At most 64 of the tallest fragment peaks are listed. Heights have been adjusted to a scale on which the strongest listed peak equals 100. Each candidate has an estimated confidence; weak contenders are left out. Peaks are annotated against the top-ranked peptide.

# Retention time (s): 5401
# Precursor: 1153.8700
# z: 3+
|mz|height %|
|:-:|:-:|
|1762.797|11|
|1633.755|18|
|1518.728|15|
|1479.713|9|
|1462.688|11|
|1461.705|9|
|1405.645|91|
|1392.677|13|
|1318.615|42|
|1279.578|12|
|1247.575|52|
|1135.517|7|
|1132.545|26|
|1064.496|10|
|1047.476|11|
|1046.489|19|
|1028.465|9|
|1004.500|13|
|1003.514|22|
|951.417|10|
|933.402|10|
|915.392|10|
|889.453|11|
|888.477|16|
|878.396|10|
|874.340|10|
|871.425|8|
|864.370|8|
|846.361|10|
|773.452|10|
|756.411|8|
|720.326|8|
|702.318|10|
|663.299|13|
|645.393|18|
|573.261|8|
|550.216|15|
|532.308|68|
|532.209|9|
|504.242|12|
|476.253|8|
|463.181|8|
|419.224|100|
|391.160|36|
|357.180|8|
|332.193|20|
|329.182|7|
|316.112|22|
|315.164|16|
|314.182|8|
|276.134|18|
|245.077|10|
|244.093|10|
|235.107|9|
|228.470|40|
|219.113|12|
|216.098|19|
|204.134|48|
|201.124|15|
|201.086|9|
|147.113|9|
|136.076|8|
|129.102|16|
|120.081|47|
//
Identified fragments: 147.113 -> y1 | 204.134 -> y2 | 332.193 -> y3 | 419.224 -> y4 | 532.308 -> y5 | 645.393 -> y6 | 773.452 -> y7 | 888.477 -> y8 | 1003.514 -> y9 | 1132.545 -> y10 | 1247.575 -> y11 | 1318.615 -> y12 | 1405.645 -> y13 | 1518.728 -> y14 | 1633.755 -> y15 | 1762.797 -> y16 | 276.134 -> b2 | 391.160 -> b3 | 504.242 -> b4 | 720.326 -> b6 | 864.370 -> b8 | 951.417 -> b9 | 1064.496 -> b10 | 1279.578 -> b12 | 1392.677 -> b13 | 1479.713 -> b14 | 129.102 -> y1-H2O | 314.182 -> y3-H2O | 315.164 -> y3-NH3 | 573.261 -> b5-H2O | 702.318 -> b6-H2O | 846.361 -> b8-H2O | 933.402 -> b9-H2O | 1046.489 -> b10-H2O | 1047.476 -> b10-NH3 | 1461.705 -> b14-H2O | 1462.688 -> b14-NH3 | 476.253 -> a4 | 201.086 -> AE internal | 201.124 -> LS internal | 216.098 -> SQ internal | 219.113 -> FA internal | 235.107 -> SF internal | 244.093 -> QD internal | 245.077 -> ED internal | 316.112 -> AED internal | 329.182 -> ISQ internal | 357.180 -> QDL internal | 463.181 -> FAED internal | 120.081 -> imm. F
Peptide: FQDLSEGSSISQLSFAEDISADEDDQILSQGK
Conf.: secure
PTMs: none
Calculated monoisotopic mass: 3458.5849 Da
Matched intensity: 85%
Bonds covered: 26 of 31
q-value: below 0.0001
Species: Homo sapiens
Measured neutral mass: 3458.588 Da
Order not shown by the fragments: F1-Q2, S5-E6, G7-S8, S11-Q12, F15-A16

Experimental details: The sample is from Homo sapiens. The proteins underwent trypsin digestion. Run on Orbitrap Exploris 480, fragmented with HCD.